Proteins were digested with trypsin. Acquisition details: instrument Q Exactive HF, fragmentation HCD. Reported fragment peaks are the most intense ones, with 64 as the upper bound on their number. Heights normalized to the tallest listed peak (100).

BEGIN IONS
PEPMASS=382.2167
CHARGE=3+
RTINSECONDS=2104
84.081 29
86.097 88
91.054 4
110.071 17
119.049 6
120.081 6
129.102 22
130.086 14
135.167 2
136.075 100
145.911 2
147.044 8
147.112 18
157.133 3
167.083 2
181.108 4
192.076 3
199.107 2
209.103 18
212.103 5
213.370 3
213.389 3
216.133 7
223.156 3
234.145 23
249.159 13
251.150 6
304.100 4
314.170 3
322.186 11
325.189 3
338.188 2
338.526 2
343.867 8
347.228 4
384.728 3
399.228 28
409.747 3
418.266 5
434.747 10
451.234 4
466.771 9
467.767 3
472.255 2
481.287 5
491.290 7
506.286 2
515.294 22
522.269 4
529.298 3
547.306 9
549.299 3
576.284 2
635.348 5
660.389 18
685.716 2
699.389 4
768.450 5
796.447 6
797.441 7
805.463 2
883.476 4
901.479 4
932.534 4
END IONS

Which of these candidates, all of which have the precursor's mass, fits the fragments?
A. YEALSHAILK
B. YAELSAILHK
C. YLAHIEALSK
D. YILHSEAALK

C
Matched b and y fragment ions: 2 for A, 2 for B, 10 for C and 3 for D.

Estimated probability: 0.99
Assigned peaks:
84.08 → immonium K-NH3
86.10 → immonium L/I
110.07 → immonium H
129.10 → y1-H2O
130.09 → y1-NH3
136.08 → immonium Y
147.11 → y1
181.11 → internal AH-CO
209.10 → internal AH
216.13 → y2-H2O
223.16 → internal HI-CO
234.15 → y2
249.16 → a2
251.15 → internal HI
314.17 → internal IEA
322.19 → y6-NH3(2+)
347.23 → y3
399.23 → y7(2+)
418.27 → y4
434.75 → y8(2+)
491.29 → y9(2+)
529.30 → y5-H2O
547.31 → y5
660.39 → y6
797.44 → y7